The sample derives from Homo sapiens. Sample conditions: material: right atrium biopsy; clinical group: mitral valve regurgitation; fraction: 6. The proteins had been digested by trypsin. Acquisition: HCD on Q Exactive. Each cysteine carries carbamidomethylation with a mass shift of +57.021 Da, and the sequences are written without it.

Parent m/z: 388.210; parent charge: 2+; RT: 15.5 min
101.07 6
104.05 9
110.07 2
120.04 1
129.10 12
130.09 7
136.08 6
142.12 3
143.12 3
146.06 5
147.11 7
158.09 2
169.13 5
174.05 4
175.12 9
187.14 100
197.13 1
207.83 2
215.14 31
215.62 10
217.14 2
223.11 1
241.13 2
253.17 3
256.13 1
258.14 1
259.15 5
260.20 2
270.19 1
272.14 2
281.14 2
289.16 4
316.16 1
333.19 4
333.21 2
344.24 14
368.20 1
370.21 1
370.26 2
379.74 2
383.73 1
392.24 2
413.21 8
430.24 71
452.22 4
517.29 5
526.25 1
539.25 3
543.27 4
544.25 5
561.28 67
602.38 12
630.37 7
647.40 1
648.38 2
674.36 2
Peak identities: 104.05 is imm(M), 158.09 is y1-NH3, 175.12 is y1, 187.14 is a2, 197.13 is b2-H2O, 215.14 is b2, 215.62 is y4^2+, 256.13 is int PGT, 272.14 is y5-H2O^2+, 281.14 is y5^2+, 316.16 is y3-NH3, 333.19 is y3, 413.21 is y4-NH3, 430.24 is y4, 543.27 is y5-H2O, 544.25 is y5-NH3, 561.28 is y5, 674.36 is y6
Peptide matches:
1. TIMPGTR	0.98
Mods: none
Chemical formula: C32H58N10O10S
Calculated monoisotopic mass: 774.4058 Da
Share of listed intensity explained: 70%
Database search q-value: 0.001
Taxon: Homo sapiens
Neutral mass: 774.405 Da
Order taken from the database: G5-T6